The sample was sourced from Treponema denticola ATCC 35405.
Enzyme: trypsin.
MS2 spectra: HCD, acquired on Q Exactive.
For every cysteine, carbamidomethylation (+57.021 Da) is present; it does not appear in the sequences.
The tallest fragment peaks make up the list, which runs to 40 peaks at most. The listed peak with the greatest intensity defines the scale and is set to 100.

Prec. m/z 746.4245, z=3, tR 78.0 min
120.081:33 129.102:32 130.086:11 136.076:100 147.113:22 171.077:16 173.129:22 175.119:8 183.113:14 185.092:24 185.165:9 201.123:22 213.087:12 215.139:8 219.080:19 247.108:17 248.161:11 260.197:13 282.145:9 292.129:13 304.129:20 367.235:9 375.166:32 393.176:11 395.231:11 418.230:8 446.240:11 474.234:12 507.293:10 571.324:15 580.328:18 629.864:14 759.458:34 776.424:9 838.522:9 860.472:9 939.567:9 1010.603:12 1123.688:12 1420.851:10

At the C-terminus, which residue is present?
The residue is lysine (K).

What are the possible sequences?
AGYTVIDPPSIIATHLTQVIK (firm, 99%)

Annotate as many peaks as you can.
136.076  imm. Y
759.458  y14²⁺
129.102  y1-H2O
375.166  b4-H2O
185.092  internal PS
201.123  internal TV
173.129  internal TV-CO
147.113  y1
183.113  internal TV-H2O
260.197  y2
292.129  b3
213.087  internal DP
474.234  b5-H2O
1010.603  y9
1123.688  y10
130.086  y1-NH3
395.231  internal PPSI
393.176  b4
1420.851  y13
939.567  y8
838.522  y7
282.145  internal PPS
215.139  internal LT

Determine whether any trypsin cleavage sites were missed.
Zero.

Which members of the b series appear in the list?
b3 and b4.

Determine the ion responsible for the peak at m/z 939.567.
m/z 939.567 corresponds to y8, i.e. the last 8 residues (THLTQVIK), charge 1+.

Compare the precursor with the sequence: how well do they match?
From the calculated m/z, 746.4228, an error of +2.2 ppm follows.